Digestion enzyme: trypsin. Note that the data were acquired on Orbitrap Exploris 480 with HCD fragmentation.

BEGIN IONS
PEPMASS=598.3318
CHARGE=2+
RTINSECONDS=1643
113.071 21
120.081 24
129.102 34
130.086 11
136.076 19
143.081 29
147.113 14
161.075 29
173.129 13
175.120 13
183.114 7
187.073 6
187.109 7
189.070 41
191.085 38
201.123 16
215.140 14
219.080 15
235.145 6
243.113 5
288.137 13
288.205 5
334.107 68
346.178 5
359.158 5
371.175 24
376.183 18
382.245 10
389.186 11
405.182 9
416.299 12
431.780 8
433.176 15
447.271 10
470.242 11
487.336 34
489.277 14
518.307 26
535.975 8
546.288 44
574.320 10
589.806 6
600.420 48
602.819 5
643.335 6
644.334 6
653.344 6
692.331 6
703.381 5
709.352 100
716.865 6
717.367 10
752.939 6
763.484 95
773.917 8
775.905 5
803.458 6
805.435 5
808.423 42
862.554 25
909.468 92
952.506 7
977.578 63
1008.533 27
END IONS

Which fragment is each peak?
136.076 Y immonium
175.120 y1
191.085 a2
219.080 b2
288.205 y2
334.107 b3
382.245 y6++
405.182 a4
416.299 y3
431.780 y7++
433.176 b4
487.336 y4
600.420 y5
763.484 y6
862.554 y7
977.578 y8

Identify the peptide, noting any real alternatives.
SMDVYIAKLR
Estimated confidence: near certain, 99%
Probable second peptide in the scan: GMVTVYGLNDK [z=2] - y1 147.113, b2 189.070, b3 288.137, y3 376.183, b4 389.186, y5 546.288, y6 709.352, y7 808.423, y8 909.468, y9 1008.533